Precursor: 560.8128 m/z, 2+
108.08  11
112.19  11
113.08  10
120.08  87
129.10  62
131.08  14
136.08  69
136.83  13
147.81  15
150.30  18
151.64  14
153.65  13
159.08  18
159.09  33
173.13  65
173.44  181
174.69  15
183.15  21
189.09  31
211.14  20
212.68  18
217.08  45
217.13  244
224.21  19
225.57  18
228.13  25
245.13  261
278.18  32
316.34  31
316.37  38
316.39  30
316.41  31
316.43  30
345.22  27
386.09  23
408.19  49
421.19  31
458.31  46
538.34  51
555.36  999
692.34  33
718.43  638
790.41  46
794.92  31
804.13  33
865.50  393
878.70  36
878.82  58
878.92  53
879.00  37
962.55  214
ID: GTPFYPLIGR (0.99)
Modified residues: none | Formula: C54H81N13O13 | Error: +3.0 ppm | Intensity explained: 74% | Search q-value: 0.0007 | Taxon: Homo sapiens | Order not shown by the fragments: G1-T2, I8-R10
Fragment matches: Imm-F = 120.08 | a2 = 131.08 | Imm-Y = 136.08 | b2 = 159.08 | PL-28 internal = 183.15 | PL internal = 211.14 | PF-28 internal = 217.13 | a3 = 228.13 | PF internal = 245.13 | y5(2+) = 278.18 | y3 = 345.22 | PFY internal = 408.19 | y4 = 458.31 | y5-17 = 538.34 | y5 = 555.36 | y6 = 718.43 | y7 = 865.50 | y8 = 962.55

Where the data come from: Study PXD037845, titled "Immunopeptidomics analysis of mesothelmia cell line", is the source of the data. Sample from Homo sapiens. The experiment did not involve protease digestion of the sample. Recorded on Orbitrap Fusion.